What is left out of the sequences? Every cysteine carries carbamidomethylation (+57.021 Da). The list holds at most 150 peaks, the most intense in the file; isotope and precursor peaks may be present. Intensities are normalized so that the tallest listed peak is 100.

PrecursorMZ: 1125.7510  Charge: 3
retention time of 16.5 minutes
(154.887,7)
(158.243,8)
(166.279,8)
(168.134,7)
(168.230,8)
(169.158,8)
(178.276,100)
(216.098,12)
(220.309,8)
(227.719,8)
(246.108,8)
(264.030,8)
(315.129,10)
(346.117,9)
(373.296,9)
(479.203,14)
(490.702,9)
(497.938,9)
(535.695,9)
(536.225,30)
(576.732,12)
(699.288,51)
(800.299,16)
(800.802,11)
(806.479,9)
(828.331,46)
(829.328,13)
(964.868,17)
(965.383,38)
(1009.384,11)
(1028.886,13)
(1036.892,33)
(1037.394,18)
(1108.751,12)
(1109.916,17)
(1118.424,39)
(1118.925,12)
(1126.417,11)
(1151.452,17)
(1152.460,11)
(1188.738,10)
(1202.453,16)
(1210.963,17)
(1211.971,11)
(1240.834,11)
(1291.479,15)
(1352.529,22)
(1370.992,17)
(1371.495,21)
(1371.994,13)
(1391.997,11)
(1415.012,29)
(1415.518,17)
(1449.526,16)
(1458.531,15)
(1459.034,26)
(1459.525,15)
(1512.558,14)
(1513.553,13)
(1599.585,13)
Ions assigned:
y6: 699.288
y7: 828.331
y21++: 1118.424
y8: 965.383
y20++: 1036.892
y5: 536.225
y12: 1352.529
y25++ isotope: 1371.495
y20++ isotope: 1037.394
y23++: 1210.963
y18++: 964.868
y21-NH3++: 1109.916
y10: 1151.452
y25++: 1370.992
y23-NH3++: 1202.453
y14++: 800.299
y27-NH3++: 1449.526
y4: 479.203
y13: 1512.558
y25++ 2nd isotope: 1371.994
y13 isotope: 1513.553
y14: 1599.585
y7 isotope: 829.328
y21++ isotope: 1118.925
internal SQ: 216.098
y14++ isotope: 800.802
y10 isotope: 1152.460
b4-H2O: 315.129
internal CGQ: 346.117
b3: 246.108
Putative peptide: TGSSQSSCCGQYGSGGSQSCSNGQ[Deamidated]HEYGSCGR (moderate) or TGSSQSSCCGQYGSGGSQSCSN[Deamidated]GQHEYGSCGR (very low)
The site of the modification is ambiguous.
Taxon: Homo sapiens

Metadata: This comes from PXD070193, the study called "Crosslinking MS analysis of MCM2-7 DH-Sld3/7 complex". Sample species: Saccharomyces cerevisiae. Conditions of this sample: run type: fraction series; material: purified MCM2-7 double hexamer-Sld3/Sld7 protein complex; treatment: BS3 crosslinking; dose: 5 mM BS3; extract: tryptic peptides, size exclusion enriched crosslinked peptides; fraction: SEC fraction 10. Protein cleavage by trypsin. Source instrument: Orbitrap Fusion Lumos.